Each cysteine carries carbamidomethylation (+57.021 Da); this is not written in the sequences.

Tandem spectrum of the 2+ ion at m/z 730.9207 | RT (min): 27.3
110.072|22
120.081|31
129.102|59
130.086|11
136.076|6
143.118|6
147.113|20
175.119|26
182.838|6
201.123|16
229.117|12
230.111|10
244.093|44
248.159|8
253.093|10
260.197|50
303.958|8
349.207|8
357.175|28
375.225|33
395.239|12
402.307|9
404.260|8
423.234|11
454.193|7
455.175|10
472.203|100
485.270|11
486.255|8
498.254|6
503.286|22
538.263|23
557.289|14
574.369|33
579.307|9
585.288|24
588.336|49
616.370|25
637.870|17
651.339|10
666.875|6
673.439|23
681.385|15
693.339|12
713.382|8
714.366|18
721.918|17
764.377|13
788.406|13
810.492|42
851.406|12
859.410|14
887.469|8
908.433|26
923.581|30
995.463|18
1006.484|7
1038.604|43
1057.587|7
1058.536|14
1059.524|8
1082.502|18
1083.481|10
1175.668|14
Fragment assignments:
mz,ion
175.119,y1
404.260,y3
574.369,y5
673.439,y6
810.492,y7
923.581,y8
1038.604,y9
1175.668,y10
588.336,y10^2
637.870,y11^2
681.385,y12^2
423.234,b4
538.263,b5
651.339,b6
788.406,b7
887.469,b8
1057.587,b10
395.239,a4
721.918,parent-H2O^2
110.072,imm. H
First choice: VSVHDLHVGITKR
Estimated probability: 99%
Chemical formula: C64H109N21O18
Calculated mass: 1459.8259 Da
Share of listed intensity explained: 35%
Species: Mus musculus
Stretches of unproven order: G9-I10, T11-K12
Probably mixed in: TKSENGLEFTSSGSANTETTK, charge 3, m/z 730.35; its peaks: y1 147.113, y2 248.159, y3 349.207, y6 693.339, y7 764.377, y8 851.406, b8 859.410, y9 908.433, y10 995.463, b9 1006.484, y11 1082.502

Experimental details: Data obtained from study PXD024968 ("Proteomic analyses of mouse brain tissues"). Sample organism: Mus musculus. The study examines brain proteome changes in a creatine transporter (Slc6a8) knockout mouse model of creatine transporter deficiency and the effect of intranasal dodecyl creatine ester treatment. Label-free proteomics was done on cortex, hippocampus, cerebellum, brain stem and muscle from wild-type, vehicle-treated knockout and treated knockout mice (8 per group). This run set holds vehicle-treated knockout and wild-type mice. Proteolysis was carried out with trypsin. Instrument and fragmentation method: Q Exactive HF, HCD.